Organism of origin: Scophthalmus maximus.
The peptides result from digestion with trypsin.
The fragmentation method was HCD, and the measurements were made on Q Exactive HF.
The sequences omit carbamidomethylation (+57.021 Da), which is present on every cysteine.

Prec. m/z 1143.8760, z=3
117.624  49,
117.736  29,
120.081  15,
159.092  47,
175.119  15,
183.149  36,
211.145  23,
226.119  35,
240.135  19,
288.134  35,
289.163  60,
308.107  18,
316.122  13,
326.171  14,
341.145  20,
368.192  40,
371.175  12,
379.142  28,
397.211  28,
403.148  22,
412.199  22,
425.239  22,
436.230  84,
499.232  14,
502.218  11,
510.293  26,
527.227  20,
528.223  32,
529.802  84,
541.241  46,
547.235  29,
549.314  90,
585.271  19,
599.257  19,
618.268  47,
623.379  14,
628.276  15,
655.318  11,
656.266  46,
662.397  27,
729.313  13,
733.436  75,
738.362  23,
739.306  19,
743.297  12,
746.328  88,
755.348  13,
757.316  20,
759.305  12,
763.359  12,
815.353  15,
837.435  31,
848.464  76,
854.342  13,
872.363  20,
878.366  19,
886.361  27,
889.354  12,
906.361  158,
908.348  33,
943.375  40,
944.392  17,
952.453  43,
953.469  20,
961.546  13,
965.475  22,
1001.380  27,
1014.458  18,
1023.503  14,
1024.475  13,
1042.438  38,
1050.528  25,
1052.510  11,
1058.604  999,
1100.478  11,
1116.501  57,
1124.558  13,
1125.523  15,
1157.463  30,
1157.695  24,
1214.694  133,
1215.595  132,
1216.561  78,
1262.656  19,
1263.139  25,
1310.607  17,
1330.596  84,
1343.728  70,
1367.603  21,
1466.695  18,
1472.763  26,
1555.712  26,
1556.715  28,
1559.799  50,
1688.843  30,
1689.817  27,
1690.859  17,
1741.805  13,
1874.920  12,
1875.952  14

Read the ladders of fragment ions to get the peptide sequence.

Precursor m/z = 1143.8760, charge = 3+, neutral mass = 3428.606 Da.

In the y series, reading runs from the C-terminus and begins at water plus a proton (19.018):
y1 175.119: +156.101 = R
y 289.163: +114.044 = perhaps N, or G + G
y 436.230: +147.067 = F
y 549.314: +113.084 = L/I
y 662.397: +113.083 = L/I
y 733.436: +71.039 = A
y 848.464: +115.028 = D
y 961.546: +113.082 = L/I
y 1058.604: +97.058 = P
y 1214.694: +156.090 = possibly R, or G + V
y 1343.728: +129.034 = E
y 1472.763: +129.035 = E
y 1559.799: +87.036 = S
y 1688.843: +129.044 = E
y 1874.920: +186.077 = W
Subtracting the last y ion from MH+: 1554.69 = an unresolved gap

b ions in order from the N-terminus, measured from a proton (1.007):
b2 308.107: +307.100 = possibly C(+57.02) + F
b3 379.142: +71.035 = A
b5 547.235: +168.093 = possibly A + P
b6 618.268: +71.033 = A
b7 746.328: +128.060 = Q
b8 906.361: +160.033 = C(+57.02)
b10 1116.501: +210.140 = possibly L/I + P
b12 1330.596: +214.095 = possibly D + V
b14 1555.712: +225.116 = possibly P + Q
b15 1741.805: +186.093 = W

What the steps support is (307.100 Da)A(168.093 Da)AQC(210.140 Da)(214.095 Da)(225.116 Da)WESEE(156.090 Da)PLDALLF(114.044 Da)R; they leave the rest open. L is written for L/I.

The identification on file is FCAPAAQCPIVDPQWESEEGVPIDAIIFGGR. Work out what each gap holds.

307.100: FC[Carbamidomethyl], 307.099 by calculation
168.093: PA, 168.090 by calculation
210.140: PI, 210.137 by calculation
214.095: VD, 214.095 by calculation
225.116: PQ, 225.111 by calculation
156.090: GV, 156.090 by calculation
114.044: GG, 114.043 by calculation
The whole peptide comes to 3428.617 Da, against 3428.606 measured.

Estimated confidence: very high
Marked peaks: {"120.081": "imm. F", "159.092": "imm. W", "175.119": "y1", "183.149": "PI-CO internal", "211.145": "PI internal", "226.119": "PQ internal", "240.135": "APA internal", "289.163": "y3", "308.107": "b2", "326.171": "PID internal", "341.145": "DPQ internal", "368.192": "PAAQ internal", "371.175": "CPI internal", "379.142": "b3", "397.211": "PIDA internal", "403.148": "SEEG internal", "412.199": "PQW internal", "425.239": "PIVD internal", "436.230": "y4", "499.232": "QCPI internal", "510.293": "PIDAI internal", "527.227": "DPQW internal", "528.223": "PAAQC internal", "529.802": "y10 2+", "541.241": "PQWE internal", "547.235": "b5", "549.314": "y5", "618.268": "b6", "623.379": "PIDAII internal", "628.276": "PQWES internal", "662.397": "y6", "729.313": "b7-NH3", "733.436": "y7", "746.328": "b7", "757.316": "PQWESE internal", "848.464": "y8", "878.366": "a8", "906.361": "b8", "961.546": "y9", "1050.528": "y19 2+", "1058.604": "y10", "1116.501": "b10", "1214.694": "y12", "1262.656": "y23 2+", "1330.596": "b12", "1343.728": "y13", "1472.763": "y14", "1555.712": "b14", "1556.715": "b14 iso1", "1559.799": "y15", "1688.843": "y16", "1741.805": "b15", "1874.920": "y17"}